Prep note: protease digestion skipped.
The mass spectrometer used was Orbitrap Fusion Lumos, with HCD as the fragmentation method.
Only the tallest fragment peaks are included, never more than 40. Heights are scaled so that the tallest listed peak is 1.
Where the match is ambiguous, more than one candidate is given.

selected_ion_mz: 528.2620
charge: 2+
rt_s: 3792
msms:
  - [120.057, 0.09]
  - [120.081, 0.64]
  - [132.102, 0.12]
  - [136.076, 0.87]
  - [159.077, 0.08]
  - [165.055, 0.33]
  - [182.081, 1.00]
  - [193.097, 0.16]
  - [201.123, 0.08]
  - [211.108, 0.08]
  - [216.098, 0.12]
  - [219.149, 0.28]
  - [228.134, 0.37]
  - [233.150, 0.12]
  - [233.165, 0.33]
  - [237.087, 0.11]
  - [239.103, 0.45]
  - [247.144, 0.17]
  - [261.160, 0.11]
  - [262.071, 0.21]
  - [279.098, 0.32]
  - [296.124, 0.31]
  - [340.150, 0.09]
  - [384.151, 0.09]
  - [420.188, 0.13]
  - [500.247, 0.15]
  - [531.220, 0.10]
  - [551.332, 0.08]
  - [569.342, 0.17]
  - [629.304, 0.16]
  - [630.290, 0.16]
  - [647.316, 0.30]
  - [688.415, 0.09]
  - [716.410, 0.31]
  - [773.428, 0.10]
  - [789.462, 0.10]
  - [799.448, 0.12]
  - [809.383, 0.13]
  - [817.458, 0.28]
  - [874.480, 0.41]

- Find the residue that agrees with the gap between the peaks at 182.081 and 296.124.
  The peaks are 114.043 apart, matching asparagine (N) with residue mass 114.043.

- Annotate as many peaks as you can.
  182.08 [y1 +Y]; 296.12 [y2 +N]; 228.13 [b2 +VQ]; 500.25 [b5 +SQG]; 647.32 [b6 +F]; 279.10 [y2-17]; 211.11 [b2-17]; 629.30 [b6-18]; 630.29 [b6-17]; 216.10 [int(QS)]; 233.17 [int(FI-28)]; 261.16 [int(FI)]; 420.19 [int(SQGF)]; 120.08 [immonium F]; 136.08 [immonium Y]

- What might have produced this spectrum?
  VQSQGFINY - 99%
Probably co-isolated: EVRAIFTGY (2+, m/z 528.28): 239.10 [y2]; 340.15 [y3]; 569.34 [b5]; 716.41 [b6]; 817.46 [b7]; 874.48 [b8]